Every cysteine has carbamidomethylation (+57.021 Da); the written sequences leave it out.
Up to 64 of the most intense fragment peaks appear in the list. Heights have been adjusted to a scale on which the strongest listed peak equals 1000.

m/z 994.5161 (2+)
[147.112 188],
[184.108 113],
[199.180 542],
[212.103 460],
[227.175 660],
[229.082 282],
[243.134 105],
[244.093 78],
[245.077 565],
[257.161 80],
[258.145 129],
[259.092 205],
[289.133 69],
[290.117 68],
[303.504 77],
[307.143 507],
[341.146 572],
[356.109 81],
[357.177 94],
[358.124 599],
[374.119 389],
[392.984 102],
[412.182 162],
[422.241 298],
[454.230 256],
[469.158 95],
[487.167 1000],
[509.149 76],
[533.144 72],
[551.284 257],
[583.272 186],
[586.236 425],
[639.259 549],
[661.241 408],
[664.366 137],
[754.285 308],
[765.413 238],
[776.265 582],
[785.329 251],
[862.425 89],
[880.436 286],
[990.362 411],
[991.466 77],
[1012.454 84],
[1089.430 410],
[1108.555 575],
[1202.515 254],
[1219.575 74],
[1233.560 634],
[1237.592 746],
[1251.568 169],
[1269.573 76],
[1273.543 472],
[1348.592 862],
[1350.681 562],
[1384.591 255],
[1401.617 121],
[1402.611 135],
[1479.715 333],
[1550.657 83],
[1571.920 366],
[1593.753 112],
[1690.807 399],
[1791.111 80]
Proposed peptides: {"ILAPNELELDDTLEFQK": "almost certain, 99%"}
PTMs: none
Calculated mass: 1987.0150 Da
Share of listed intensity explained: 37%
Bonds covered: 13 of 16
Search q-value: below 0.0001
Protein: Short neuropeptide F (A0A3Q0KLH1)
Protein positions: 35-51
Organism: Schistosoma mansoni
Observed mass: 1987.018 Da
Order not shown by the fragments: L9-D10, F15-Q16
Fragment ions: 147.11 = y1 +K, 422.24 = y3 +FQ, 551.28 = y4 +E, 664.37 = y5 +L, 765.41 = y6 +T, 880.44 = y7 +D, 1108.56 = y9 +LD, 1237.59 = y10 +E, 1350.68 = y11 +L, 1479.72 = y12 +E, 1593.75 = y13 +N, 1690.81 = y14 +P, 227.18 = b2 +IL, 257.16 = y2-H2O, 258.15 = y2-NH3, 862.43 = y7-H2O, 1219.58 = y10-H2O, 199.18 = a2, 341.15 = int. PNE, 357.18 = int. NEL, 412.18 = int. APNE, 454.23 = int. PNEL, 583.27 = int. PNELE

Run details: Sample: Schistosoma mansoni. Digestion: trypsin.